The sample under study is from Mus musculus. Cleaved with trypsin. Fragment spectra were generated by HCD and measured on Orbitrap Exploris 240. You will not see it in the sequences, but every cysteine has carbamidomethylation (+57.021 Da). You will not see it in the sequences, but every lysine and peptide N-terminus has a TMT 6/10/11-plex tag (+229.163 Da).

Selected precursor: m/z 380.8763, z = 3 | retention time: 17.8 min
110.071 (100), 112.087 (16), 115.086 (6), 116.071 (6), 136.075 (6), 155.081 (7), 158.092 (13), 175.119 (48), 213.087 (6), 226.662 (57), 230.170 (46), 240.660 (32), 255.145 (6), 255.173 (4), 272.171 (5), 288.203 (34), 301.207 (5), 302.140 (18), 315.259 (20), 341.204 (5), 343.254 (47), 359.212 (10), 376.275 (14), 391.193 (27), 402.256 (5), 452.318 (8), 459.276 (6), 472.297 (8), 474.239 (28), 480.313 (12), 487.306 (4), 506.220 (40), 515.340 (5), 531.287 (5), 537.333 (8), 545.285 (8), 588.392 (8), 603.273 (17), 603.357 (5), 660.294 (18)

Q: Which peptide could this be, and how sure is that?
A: AASHCLPR (85%) / LHGPDSER at M+1 (5%)

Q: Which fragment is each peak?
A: 110.071: imm H; 112.087: imm R-NH3; 158.092: y(1)-NH3; 175.119: y(1); 230.170: cleaved tag; 255.145: y(2)-NH3; 272.171: y(2); 301.207: b(1); 459.276: b(3); 545.285: y(4)

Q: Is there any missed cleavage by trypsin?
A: None present.

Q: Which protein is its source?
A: P2X purinoceptor 4 (P2rx4, Q9JJX6), residues 266 to 273.